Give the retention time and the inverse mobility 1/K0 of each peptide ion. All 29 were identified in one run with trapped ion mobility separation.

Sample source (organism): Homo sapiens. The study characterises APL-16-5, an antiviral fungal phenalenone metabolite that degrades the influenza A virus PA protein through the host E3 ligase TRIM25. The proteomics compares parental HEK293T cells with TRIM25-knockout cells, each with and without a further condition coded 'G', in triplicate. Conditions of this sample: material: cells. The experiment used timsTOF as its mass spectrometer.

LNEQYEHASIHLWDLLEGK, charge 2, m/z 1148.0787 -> 1/K0 1.244, RT 70.2 min
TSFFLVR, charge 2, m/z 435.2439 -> 1/K0 0.782, RT 52.0 min
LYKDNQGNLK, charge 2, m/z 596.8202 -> 1/K0 0.942, RT 7.6 min
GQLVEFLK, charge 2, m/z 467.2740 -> 1/K0 0.825, RT 49.4 min
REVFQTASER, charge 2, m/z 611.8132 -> 1/K0 0.917, RT 10.4 min
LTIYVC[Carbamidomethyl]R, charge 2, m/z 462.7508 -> 1/K0 0.820, RT 33.6 min
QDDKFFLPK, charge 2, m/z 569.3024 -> 1/K0 0.946, RT 35.1 min
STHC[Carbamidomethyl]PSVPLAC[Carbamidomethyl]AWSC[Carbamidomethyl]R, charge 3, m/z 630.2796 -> 1/K0 0.866, RT 41.2 min
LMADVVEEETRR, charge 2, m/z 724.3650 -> 1/K0 1.045, RT 30.3 min
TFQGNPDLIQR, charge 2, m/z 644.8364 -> 1/K0 0.936, RT 30.9 min
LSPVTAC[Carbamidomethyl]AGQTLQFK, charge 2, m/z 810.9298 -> 1/K0 1.075, RT 46.4 min
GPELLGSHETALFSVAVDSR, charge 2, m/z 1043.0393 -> 1/K0 1.269, RT 63.0 min
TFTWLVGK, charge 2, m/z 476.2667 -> 1/K0 0.817, RT 56.3 min
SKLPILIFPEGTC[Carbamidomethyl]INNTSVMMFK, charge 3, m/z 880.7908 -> 1/K0 1.038, RT 81.2 min
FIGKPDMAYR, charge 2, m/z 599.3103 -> 1/K0 0.954, RT 24.4 min
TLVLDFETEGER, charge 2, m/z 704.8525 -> 1/K0 1.005, RT 54.7 min
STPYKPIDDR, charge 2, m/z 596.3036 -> 1/K0 0.950, RT 11.0 min
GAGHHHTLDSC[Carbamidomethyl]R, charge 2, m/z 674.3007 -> 1/K0 0.967, RT 0.3 min
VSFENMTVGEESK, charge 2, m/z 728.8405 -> 1/K0 1.009, RT 38.1 min
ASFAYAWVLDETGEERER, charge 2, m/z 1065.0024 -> 1/K0 1.311, RT 64.0 min
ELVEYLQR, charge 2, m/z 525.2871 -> 1/K0 0.872, RT 37.6 min
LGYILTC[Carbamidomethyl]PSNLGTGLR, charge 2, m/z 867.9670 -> 1/K0 1.126, RT 62.6 min
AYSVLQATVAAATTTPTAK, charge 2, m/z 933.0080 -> 1/K0 1.176, RT 60.2 min
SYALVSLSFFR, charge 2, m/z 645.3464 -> 1/K0 0.946, RT 79.5 min
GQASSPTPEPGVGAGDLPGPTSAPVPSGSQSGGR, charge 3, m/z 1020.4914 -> 1/K0 1.027, RT 43.9 min
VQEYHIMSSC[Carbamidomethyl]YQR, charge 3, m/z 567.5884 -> 1/K0 0.830, RT 24.3 min
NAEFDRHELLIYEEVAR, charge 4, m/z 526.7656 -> 1/K0 0.829, RT 51.7 min
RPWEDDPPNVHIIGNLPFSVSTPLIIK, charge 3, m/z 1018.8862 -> 1/K0 1.061, RT 80.2 min
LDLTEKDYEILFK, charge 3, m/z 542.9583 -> 1/K0 0.825, RT 63.9 min